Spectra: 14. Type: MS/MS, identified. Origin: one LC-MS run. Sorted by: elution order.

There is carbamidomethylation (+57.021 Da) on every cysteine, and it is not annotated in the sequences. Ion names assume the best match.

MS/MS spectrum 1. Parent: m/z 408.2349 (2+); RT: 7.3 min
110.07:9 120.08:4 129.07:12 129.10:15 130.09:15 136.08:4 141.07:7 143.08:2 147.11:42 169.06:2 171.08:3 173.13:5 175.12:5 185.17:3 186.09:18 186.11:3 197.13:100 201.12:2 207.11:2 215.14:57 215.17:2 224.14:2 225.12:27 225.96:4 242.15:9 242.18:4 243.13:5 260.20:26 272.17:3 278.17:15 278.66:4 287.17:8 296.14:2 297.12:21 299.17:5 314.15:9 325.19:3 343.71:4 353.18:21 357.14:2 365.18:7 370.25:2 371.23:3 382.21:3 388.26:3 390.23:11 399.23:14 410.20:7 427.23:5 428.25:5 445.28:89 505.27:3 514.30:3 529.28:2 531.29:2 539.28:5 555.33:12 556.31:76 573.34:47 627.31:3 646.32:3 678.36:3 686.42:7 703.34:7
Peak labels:
y1	147.11
y2	260.20
y3	388.26
y4	445.28
y5	573.34
y5++	287.17
y6	686.42
y6++	343.71
b2	243.13
y1-H2O	129.10
y1-NH3	130.09
y2-H2O	242.18
y3-H2O	370.25
y4-NH3	428.25
y5-NH3	556.31
b2-H2O	225.12
b3-H2O	353.18
b4-H2O	410.20
a2	215.14
p-H2O++	399.23
int(QG)	186.09
int(LQ)	242.15
int(LQG)	299.17
int(QGQ)	314.15
int(LQGQ)	427.23
First choice: ELQGQIK (99%)

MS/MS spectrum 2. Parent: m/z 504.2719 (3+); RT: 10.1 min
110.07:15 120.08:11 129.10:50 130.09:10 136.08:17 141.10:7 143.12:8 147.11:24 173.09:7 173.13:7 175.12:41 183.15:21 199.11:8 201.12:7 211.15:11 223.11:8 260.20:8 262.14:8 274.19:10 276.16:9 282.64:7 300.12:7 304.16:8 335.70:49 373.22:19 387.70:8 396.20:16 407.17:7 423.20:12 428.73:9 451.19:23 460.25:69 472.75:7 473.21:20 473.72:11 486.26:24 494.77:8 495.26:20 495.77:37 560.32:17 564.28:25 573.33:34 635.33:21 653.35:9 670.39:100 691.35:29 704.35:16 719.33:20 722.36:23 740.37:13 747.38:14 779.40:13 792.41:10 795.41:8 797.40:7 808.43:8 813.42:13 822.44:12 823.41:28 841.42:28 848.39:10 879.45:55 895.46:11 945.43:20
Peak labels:
y1	175.12
y2	276.16
y3	373.22
y4	460.25
y5	573.33
y6	670.39
y6++	335.70
b8	740.37
b9	841.42
b4-H2O	396.20
b6-H2O	564.28
b6-H2O++	282.64
b7-H2O	635.33
b8-H2O	722.36
b9-H2O	823.41
a2	173.09
a9	813.42
int(LS-CO)	173.13
int(PL-CO)	183.15
int(TP)	199.11
int(LS)	201.12
int(PL)	211.15
First choice: EAGRPAASTPLSPTR (99%)

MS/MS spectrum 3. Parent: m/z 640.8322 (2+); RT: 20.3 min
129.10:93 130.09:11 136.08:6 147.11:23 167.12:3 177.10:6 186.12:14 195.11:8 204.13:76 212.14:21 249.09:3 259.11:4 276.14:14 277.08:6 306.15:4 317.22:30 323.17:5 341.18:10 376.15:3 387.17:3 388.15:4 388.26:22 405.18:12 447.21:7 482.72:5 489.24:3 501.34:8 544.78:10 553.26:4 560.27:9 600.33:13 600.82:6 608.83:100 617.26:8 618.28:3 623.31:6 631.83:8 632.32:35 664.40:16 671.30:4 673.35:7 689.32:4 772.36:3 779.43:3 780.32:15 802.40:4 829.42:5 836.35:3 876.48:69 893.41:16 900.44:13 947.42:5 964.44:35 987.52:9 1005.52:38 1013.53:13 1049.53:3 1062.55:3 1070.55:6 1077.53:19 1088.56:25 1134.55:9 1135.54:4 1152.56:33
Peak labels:
y1	147.11
y2	204.13
y3	317.22
y4	388.26
y5	501.34
y6	664.40
y7	779.43
y8	876.48
y9	1005.52
y10	1152.56
b2	276.14
b3	405.18
b5	617.26
b6	780.32
b7	893.41
b7++	447.21
b8	964.44
b8++	482.72
b9	1077.53
b10	1134.55
y1-H2O	129.10
y1-NH3	130.09
y2-H2O	186.12
y9-H2O	987.52
y10-CH4SO	1088.56
y10-NH3	1135.54
b2-CH4SO	212.14
b2-NH3	259.11
b3-CH4SO	341.18
b3-H2O	387.17
b3-NH3	388.15
b5-CH4SO	553.26
b8-CH4SO	900.44
b8-NH3	947.42
b9-CH4SO	1013.53
b10-CH4SO	1070.55
a9	1049.53
p-CH4SO++	608.83
p-H2O++	631.83
p-NH3++	632.32
int(M[Oxidation]E-CO)	249.09
int(M[Oxidation]E)	277.08
int(PDY)	376.15
int(PDYL)	489.24
int(PDYLA)	560.27
int(PDYLAL)	673.35
immonium Y	136.08
First choice: KM[Oxidation]EPDYLALGK (99%)

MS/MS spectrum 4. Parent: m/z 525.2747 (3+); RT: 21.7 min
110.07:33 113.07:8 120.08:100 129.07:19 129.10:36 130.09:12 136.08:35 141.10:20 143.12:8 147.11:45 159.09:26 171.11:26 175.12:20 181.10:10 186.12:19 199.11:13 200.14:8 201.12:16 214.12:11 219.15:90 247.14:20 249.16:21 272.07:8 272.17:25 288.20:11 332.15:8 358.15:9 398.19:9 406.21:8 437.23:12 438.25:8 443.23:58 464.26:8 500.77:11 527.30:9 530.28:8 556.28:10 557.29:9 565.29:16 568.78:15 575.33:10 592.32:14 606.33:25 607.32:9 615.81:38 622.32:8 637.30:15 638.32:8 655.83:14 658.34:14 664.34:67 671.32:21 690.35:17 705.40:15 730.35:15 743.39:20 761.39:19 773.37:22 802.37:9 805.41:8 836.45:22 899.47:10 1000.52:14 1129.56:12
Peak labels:
y1	147.11
y3	406.21
y5	606.33
y6	743.39
y8	899.47
y9	1000.52
y9++	500.77
y10	1129.56
y10++	565.29
y11++	615.81
y12++	664.34
y12+++	443.23
b2	247.14
y1-H2O	129.10
y1-NH3	130.09
b5-H2O	556.28
a2	219.15
int(PT-CO)	171.11
int(PT-H2O)	181.10
int(PT)	199.11
int(TV)	201.12
int(TET)	332.15
immonium H	110.07
immonium F	120.08
First choice: FVPTETGVHTVCVK (99%)

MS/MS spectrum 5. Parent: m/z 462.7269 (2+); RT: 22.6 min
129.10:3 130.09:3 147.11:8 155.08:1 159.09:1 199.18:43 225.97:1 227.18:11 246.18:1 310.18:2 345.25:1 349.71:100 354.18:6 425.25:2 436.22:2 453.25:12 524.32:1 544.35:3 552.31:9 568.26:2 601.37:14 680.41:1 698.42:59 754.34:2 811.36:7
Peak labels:
y1	147.11
y2	310.18
y4	568.26
y5	754.34
y6	811.36
y1-H2O	129.10
y1-NH3	130.09
immonium W	159.09
First choice: IGWEEYK (90%)
Probable co-eluting peptide: LIPGAQVVK, 2+, precursor 462.80. Ions: b2 227.18, y2 246.18, y3 345.25, y5 544.35, y6 601.37, y7 698.42

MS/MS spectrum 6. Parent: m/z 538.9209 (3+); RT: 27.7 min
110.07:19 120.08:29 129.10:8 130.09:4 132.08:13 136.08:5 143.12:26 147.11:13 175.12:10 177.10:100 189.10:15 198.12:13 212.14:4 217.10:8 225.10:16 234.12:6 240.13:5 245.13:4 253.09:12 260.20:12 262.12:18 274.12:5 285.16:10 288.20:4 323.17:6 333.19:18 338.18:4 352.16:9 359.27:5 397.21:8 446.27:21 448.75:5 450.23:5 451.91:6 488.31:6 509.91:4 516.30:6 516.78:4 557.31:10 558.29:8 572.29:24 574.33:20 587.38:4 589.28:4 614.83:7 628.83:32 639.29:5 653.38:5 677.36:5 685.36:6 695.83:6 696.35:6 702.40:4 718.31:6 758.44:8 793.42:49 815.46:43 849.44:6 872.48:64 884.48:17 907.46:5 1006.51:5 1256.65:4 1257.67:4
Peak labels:
y1	175.12
y2	288.20
y5	653.38
y9++	639.29
y10++	695.83
y11+++	509.91
b2	225.10
b3	338.18
immonium H	110.07
immonium Y	136.08
First choice: SHLCWYDHVEIR (90%)
Probable co-eluting peptide: DHVYLQLHHLPPQQLASR, 4+, precursor 538.79. Ions: b2 253.09, y3 333.19, b3 352.16, y4 446.27, y5 574.33, b8 1006.51, b10 1256.65

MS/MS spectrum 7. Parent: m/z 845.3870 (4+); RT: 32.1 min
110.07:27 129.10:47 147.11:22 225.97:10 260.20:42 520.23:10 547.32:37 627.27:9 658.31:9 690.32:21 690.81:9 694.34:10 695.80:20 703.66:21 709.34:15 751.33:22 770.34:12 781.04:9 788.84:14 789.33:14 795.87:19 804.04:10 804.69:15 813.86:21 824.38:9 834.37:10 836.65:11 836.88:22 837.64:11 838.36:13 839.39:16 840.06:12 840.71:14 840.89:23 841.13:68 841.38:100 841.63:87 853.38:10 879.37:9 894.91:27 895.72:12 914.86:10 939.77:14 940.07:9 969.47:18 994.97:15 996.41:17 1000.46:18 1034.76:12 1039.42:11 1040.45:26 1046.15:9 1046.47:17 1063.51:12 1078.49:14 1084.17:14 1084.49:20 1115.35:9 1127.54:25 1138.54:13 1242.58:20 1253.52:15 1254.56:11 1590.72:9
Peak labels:
y1	147.11
y2	260.20
y6	694.34
y8	969.47
y10	1127.54
y11	1242.58
y12++	690.32
y14	1590.72
y14++	795.87
y18++	994.97
y19++	1063.51
y19+++	709.34
y29+++	1084.17
b6	658.31
b9	1039.42
b9++	520.23
b11	1253.52
b11++	627.27
b12++	695.80
b14++	788.84
b15++	838.36
b16++	894.91
b18++	1000.46
b20+++	751.33
b21+++	770.34
b22+++	804.04
b24+++	895.72
b28+++	1040.45
y1-H2O	129.10
p-H2O++++	840.89
p-NH3++++	841.13
immonium H	110.07
p-NH3++++ isotope	841.38
p-NH3++++ 2nd isotope	841.63
First choice: KDGEDLHEDVDHGEVLPNHDGTFQMSTDLK (99%)

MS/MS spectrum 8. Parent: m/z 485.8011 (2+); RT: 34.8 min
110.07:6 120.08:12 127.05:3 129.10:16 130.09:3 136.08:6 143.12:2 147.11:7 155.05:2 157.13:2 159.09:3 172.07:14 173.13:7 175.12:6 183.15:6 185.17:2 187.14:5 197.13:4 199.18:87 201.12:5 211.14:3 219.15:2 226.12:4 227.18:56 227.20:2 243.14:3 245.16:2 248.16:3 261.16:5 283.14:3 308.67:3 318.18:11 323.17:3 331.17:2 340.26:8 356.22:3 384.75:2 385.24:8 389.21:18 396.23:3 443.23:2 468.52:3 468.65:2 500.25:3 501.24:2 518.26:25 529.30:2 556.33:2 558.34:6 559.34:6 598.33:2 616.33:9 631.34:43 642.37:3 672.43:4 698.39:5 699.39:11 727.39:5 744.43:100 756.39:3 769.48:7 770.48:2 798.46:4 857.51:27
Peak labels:
y1	147.11
y2	261.16
y3	318.18
y4	389.21
y5	518.26
y6	631.34
y7	744.43
y8	857.51
b2	227.18
b3	340.26
y1-H2O	129.10
y1-NH3	130.09
y5-H2O	500.25
y7-NH3	727.39
a2	199.18
int(GN)	172.07
int(LLE)	356.22
First choice: ILLLEAGNK (99%)

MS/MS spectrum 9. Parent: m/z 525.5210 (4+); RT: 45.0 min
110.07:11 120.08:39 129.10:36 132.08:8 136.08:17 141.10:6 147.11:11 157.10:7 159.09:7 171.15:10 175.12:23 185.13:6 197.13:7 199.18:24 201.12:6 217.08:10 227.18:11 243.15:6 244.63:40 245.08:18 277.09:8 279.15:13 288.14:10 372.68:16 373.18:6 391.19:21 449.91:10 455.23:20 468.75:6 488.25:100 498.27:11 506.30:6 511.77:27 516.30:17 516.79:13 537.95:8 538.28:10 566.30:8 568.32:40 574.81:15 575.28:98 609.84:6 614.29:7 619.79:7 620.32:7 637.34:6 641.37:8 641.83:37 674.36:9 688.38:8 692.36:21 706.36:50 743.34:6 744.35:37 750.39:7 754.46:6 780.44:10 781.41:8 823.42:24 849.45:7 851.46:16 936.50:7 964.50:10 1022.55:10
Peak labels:
y1	175.12
y3	391.19
y4	488.25
y4++	244.63
y5	575.28
y5++	288.14
b8++	455.23
b9++	511.77
b10++	568.32
b11++	641.83
b12++	706.36
b14+++	537.95
y3-H2O	373.18
int(PV)	197.13
int(II-CO)	199.18
int(LS)	201.12
int(SE)	217.08
int(II)	227.18
int(M[Oxidation]E)	277.09
immonium H	110.07
immonium F	120.08
b14+++ isotope	538.28
First choice: GDFKPVHQIIM[Oxidation]ELSPSER (99%)

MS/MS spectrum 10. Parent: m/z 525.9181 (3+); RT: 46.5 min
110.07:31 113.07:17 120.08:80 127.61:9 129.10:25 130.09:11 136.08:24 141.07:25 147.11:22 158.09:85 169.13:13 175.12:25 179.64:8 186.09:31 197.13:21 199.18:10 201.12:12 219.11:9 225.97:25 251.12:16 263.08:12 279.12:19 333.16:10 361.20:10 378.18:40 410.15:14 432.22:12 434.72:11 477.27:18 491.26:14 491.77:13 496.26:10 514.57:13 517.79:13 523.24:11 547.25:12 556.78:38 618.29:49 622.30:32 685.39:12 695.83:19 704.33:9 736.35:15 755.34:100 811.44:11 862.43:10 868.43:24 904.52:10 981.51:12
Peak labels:
y1	175.12
y3	432.22
y4	547.25
y5	618.29
y6	755.34
y6++	378.18
y7	868.43
y7++	434.72
y8	981.51
y8++	491.26
y9++	556.78
y10++	622.30
y11++	695.83
b2	186.09
b3	333.16
a2	158.09
int(AF)	219.11
int(FM-CO)	251.12
int(FM)	279.12
int(FMML)	523.24
immonium H	110.07
immonium F	120.08
First choice: NAFMMLIHADQER (99%)

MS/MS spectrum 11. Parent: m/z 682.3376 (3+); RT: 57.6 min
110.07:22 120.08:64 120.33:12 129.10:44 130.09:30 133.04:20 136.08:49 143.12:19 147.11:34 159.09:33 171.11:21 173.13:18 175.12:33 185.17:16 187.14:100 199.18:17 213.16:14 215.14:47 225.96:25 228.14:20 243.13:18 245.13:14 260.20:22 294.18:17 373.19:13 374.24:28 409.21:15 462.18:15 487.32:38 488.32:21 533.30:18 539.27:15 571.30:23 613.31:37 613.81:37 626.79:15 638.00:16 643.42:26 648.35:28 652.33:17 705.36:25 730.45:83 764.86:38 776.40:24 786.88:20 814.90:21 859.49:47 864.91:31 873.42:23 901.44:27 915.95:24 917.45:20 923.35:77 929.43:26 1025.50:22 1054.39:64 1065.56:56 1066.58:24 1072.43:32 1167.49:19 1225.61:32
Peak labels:
y1	175.12
y9	1065.56
y9++	533.30
y10	1225.61
y10++	613.31
y12++	705.36
y13++	786.88
y15++	915.95
b2	215.14
y2-NH3	245.13
a2	187.14
immonium H	110.07
immonium C(cam)	133.04
immonium Y	136.08
y10++ isotope	613.81
First choice: TLEEYAICPDLHIDLSR (90%)

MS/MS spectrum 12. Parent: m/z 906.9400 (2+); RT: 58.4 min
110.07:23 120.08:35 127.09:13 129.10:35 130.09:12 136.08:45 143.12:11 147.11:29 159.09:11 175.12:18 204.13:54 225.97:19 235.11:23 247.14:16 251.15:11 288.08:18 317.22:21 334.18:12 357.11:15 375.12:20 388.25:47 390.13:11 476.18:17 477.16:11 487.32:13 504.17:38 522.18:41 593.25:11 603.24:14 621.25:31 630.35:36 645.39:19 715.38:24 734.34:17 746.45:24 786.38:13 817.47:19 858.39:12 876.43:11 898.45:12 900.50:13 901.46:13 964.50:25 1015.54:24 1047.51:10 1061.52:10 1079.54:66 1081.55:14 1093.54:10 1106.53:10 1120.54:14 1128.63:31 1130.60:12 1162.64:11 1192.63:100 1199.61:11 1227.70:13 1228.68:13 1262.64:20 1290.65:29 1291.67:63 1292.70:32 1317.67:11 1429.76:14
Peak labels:
y1	147.11
y2	204.13
y3	317.22
y4	388.25
y5	487.32
y7	645.39
y8	746.45
y9	817.47
y10	964.50
y11	1079.54
y12	1192.63
y13	1291.67
b3	288.08
b4	375.12
b5	522.18
b6	621.25
b7	734.34
y1-H2O	129.10
y1-NH3	130.09
y11-CH4SO	1015.54
y11-H2O	1061.52
y12-CH4SO	1128.63
y13-CH4SO	1227.70
b4-H2O	357.11
b5-H2O	504.17
b6-H2O	603.24
a6	593.25
int(SF)	235.11
int(FV)	247.14
int(SFV)	334.18
immonium F	120.08
First choice: DGDSFVLDM[Oxidation]ATSAVALGK (99%)

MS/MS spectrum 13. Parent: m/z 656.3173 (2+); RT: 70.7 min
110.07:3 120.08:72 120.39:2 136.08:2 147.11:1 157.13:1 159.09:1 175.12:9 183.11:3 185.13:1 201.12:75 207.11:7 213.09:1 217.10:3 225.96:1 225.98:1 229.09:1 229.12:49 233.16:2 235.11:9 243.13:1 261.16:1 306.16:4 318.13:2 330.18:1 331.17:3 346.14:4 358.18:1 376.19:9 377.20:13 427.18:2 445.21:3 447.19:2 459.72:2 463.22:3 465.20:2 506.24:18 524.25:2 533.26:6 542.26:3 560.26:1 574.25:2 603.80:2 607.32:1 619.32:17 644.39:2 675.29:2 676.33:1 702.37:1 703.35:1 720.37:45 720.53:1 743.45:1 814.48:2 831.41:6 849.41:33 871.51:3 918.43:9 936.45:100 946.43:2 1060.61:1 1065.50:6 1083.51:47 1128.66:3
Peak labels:
y1	175.12
y2	306.16
y3	377.20
y4	506.24
y5	619.32
y6	720.37
y7	849.41
y8	936.45
y9	1083.51
y9++	542.26
b2	229.12
b3	376.19
b4	463.22
y6-H2O	702.37
y7-H2O	831.41
y8-H2O	918.43
y8-H2O++	459.72
y9-H2O	1065.50
y9-H2O++	533.26
b3-H2O	358.18
b4-H2O	445.21
b5-H2O	574.25
a2	201.12
int(FS-CO)	207.11
int(LF-CO)	233.16
int(FS)	235.11
int(LE)	243.13
int(LF)	261.16
int(FSET)	465.20
immonium F	120.08
First choice: DLFSETLEAMR (99%)

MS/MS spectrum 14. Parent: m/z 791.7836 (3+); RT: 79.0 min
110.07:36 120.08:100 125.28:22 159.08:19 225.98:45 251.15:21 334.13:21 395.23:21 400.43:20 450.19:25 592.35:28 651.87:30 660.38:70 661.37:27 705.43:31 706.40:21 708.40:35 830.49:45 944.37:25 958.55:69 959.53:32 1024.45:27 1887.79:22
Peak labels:
y6	660.38
y8	830.49
y9	958.55
b2	251.15
b5	592.35
b6	705.43
b11++	651.87
b12++	708.40
immonium H	110.07
immonium F	120.08
First choice: HLDLLLLNQNQLQGLPAGFLR (90%)

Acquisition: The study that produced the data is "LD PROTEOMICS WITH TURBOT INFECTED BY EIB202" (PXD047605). In terms of species, the sample is from Scophthalmus maximus. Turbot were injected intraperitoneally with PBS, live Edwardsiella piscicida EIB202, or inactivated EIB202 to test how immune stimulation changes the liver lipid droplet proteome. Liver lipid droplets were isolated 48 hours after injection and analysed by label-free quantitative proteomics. Experimental condition: material: liver lipid droplets; time: 48 hours post-injection; treatment: PBS injection (control). Peptides were produced with trypsin as the protease. The mass spectrometer used was Q Exactive HF, with HCD as the fragmentation method.